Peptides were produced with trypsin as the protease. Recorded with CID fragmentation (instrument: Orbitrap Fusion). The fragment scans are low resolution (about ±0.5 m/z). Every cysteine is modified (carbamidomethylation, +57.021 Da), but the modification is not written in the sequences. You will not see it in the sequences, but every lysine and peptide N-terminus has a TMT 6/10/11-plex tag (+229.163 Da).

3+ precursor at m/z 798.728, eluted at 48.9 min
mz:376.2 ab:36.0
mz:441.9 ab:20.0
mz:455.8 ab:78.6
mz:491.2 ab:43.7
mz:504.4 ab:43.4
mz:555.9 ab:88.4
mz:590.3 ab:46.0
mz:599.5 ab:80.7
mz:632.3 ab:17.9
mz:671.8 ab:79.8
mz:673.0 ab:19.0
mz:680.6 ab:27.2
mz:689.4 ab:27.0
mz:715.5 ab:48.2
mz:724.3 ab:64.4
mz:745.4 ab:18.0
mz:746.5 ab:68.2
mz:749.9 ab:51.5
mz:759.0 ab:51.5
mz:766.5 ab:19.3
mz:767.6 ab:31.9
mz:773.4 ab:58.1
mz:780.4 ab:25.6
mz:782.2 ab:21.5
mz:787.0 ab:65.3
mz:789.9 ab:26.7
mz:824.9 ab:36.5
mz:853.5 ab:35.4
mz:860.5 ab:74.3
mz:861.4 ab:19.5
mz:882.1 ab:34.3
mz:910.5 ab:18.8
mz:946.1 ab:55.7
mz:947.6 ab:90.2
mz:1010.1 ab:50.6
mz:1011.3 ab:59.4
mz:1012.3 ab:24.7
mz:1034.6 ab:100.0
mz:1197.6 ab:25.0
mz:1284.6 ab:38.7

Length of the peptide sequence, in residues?
21 residues in total.

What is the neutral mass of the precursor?
Subtract 1.00728 from the m/z and multiply the result by 3: 2393.162 Da.

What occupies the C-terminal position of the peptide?
That is lysine (K).

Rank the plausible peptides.
GSSGSPAHAESYSSGGGGQQK
Probability: 0.99

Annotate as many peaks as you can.
1034.6	y9
947.6	y8
555.9	b10 2+
599.5	y10 2+ or b11 2+
455.8	b8 2+
860.5	y7
746.5	y5
724.3	b13 2+
1011.3	y19 2+
773.4	b7
946.1	b19 2+
1010.1	b20 2+
715.5	b13-H2O 2+
504.4	y2
1284.6	y11
824.9	b16 2+
376.2	y1
853.5	b17 2+
882.1	b18 2+
680.6	b12 2+
689.4	y4
1197.6	b11 or y10
861.4	y7 isotope
910.5	b8
745.4	a7
632.3	y3